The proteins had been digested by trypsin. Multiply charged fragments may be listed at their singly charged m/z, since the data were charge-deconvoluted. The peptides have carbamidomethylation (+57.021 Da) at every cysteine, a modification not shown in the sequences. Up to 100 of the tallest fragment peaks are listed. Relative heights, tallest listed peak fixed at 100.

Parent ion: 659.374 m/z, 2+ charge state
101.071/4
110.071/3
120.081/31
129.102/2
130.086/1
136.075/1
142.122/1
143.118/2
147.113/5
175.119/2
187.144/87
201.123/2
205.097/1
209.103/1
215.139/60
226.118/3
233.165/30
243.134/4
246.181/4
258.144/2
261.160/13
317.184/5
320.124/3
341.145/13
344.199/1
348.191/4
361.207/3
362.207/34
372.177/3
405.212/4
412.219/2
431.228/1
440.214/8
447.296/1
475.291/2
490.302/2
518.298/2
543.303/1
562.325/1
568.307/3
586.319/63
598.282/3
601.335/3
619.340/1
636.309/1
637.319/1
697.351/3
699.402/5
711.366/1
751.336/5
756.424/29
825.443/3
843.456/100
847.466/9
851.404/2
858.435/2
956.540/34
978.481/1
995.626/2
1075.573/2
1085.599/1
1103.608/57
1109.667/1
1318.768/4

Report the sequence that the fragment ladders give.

The precursor at m/z 659.374 with charge 2+ has a neutral mass of 1316.733 Da.

y-ion ladder, read starting at the C-terminus, from H2O plus a proton (19.018):
y1 147.113: +128.095 = K
y2 246.181: +99.068 = V
y3 361.207: +115.026 = D
y5 586.319: +225.112 = perhaps P + Q (order unknown)
y6 699.402: +113.083 = L/I
y7 756.424: +57.022 = G
y8 843.456: +87.032 = S
y9 956.540: +113.084 = L/I
y10 1103.608: +147.068 = F
Spacing between the final y ion and MH+: 214.13 = perhaps L/I + T (order unknown)

Series: b; read from: N-terminus; start: a proton (1.007):
b2 215.139: +214.132 = perhaps L/I + T (order unknown)
b3 362.207: +147.068 = F
b4 475.291: +113.084 = L/I
b5 562.325: +87.034 = S
b6 619.340: +57.015 = G

What the steps support is <gap 214.132>FLSGL<gap 225.112>DVK; they leave the rest open. Each L may be isoleucine.

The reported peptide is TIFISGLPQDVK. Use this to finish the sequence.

214.132: TI, 214.132 by calculation
225.112: PQ, 225.111 by calculation
Whole peptide: calculated 1316.734 Da, measured 1316.733.

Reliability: confident
Labelled peaks: y1+ at 147.11, y2+ at 246.18, y3+ at 361.21, y5+ at 586.32, y6+ at 699.40, y7+ at 756.42, y8+ at 843.46, y9+ at 956.54, y10+ at 1103.61, b2+ at 215.14, b3+ at 362.21, b4+ at 475.29, b5+ at 562.33, b6+ at 619.34, y1-H2O+ at 129.10, y1-NH3+ at 130.09, y5-H2O+ at 568.31, y8-H2O+ at 825.44, y10-H2O+ at 1085.60, y10-H2O++ at 543.30, b3-H2O+ at 344.20, b6-H2O+ at 601.34, a2+ at 187.14, a4+ at 447.30, int(IS) at 201.12, int(PQ) at 226.12, int(IF-CO) at 233.17, int(ISG) at 258.14, int(IF) at 261.16, int(PQD) at 341.15, int(FIS) at 348.19, int(FISG) at 405.21, int(PQDV) at 440.21, immonium Q at 101.07, immonium F at 120.08